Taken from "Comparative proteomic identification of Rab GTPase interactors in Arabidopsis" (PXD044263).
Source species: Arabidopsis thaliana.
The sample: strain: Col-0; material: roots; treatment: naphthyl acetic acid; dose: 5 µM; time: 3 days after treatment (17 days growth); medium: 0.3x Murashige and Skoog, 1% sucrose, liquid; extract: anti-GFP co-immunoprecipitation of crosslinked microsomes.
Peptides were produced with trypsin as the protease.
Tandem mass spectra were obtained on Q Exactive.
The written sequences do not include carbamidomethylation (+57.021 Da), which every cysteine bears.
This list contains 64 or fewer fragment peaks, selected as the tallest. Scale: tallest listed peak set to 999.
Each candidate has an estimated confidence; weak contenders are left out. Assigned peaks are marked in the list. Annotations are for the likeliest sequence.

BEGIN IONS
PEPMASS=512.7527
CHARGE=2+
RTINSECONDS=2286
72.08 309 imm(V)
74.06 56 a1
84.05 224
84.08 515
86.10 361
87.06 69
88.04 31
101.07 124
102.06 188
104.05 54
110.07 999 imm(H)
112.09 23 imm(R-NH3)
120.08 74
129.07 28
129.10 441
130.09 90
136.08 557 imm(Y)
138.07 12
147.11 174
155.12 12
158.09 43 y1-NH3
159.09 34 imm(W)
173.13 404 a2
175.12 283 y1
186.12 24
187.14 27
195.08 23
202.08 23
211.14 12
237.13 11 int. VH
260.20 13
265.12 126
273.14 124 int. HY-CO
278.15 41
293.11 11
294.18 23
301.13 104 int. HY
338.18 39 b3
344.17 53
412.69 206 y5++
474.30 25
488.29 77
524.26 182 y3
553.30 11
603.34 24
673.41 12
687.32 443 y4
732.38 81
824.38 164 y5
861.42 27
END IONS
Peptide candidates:
1. TVHYYWR, probability 0.90
Modifications: none
Chemical formula: C50H65N13O11
Calculated monoisotopic mass: 1023.4926 Da
Intensity explained: 57%
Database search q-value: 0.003
Measured neutral mass: 1023.491 Da
Order not shown by the fragments: T1-V2, Y5-W6